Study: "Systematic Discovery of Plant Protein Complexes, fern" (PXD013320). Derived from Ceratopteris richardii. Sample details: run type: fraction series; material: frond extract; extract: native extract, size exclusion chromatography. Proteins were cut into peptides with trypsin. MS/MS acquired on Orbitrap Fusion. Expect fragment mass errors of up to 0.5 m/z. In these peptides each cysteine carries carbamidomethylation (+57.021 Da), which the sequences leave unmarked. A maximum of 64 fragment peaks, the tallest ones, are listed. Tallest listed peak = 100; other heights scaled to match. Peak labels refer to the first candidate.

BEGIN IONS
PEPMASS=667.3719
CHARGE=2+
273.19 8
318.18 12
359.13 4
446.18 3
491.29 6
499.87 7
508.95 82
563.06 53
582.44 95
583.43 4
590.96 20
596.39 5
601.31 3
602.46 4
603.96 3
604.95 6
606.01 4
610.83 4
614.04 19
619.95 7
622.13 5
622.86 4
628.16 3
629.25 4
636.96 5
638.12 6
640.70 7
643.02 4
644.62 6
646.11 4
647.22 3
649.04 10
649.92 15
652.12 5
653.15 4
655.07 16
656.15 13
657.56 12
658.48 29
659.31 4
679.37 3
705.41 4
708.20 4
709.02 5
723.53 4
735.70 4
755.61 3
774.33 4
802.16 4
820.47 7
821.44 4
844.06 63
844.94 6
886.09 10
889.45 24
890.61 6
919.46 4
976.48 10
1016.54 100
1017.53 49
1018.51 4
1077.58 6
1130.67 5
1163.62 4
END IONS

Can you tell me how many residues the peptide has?
Number of residues: 13.

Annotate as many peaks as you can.
318.18: b_3
491.29: y_5
508.95: y_10(2+)
582.44: y_11(2+)
629.25: b_6
658.48: p-18(2+)
705.41: y_7
820.47: y_8
821.44: y_8 M+1
919.46: y_9
1016.54: y_10
1017.53: y_10 M+1
1130.67: b_11
1163.62: y_11

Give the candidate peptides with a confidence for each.
- GLFPVDTISTVGK [99%]

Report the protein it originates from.
Pyruvate kinase (KP509_25G037800, A0A8T2RPB9), residues 353 to 365.